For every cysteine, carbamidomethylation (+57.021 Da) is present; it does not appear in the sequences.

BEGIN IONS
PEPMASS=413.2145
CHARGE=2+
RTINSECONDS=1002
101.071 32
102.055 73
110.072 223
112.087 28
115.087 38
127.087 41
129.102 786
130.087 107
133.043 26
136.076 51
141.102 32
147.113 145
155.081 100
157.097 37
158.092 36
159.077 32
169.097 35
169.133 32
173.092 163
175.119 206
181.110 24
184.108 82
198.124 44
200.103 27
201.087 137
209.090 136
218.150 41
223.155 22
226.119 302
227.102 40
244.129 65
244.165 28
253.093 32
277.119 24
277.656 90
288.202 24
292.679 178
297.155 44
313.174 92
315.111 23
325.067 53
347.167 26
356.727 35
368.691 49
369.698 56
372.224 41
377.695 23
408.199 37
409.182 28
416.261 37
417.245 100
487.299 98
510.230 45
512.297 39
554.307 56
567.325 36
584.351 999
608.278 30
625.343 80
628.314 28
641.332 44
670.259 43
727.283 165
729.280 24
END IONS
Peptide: AEAHAQAK [confident]
Modifications: none
Formula: C34H56N12O12
Calculated monoisotopic mass: 824.4141 Da
Matched intensity: 40%
Bond coverage: 6 of 7
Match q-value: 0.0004
Peak assignments:
mz,ion
101.071,imm. Q
102.055,imm. E
110.072,imm. H
129.102,y1-H2O
130.087,y1-NH3
147.113,y1
173.092,a2
201.087,b2
218.150,y2
244.129,a3
277.656,y5++
313.174,y6++
368.691,y7-H2O++
377.695,y7++
408.199,AHAQ internal
409.182,b4
417.245,y4
554.307,y5
608.278,b6
625.343,y6

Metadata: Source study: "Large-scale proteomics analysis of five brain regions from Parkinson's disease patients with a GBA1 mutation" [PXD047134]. The specimen is from Homo sapiens. Experimental condition: material: brain tissue; clinical group: idiopathic Parkinson's disease. The protease here was trypsin. For these measurements the instrument was Q Exactive HF and fragmentation was done by HCD.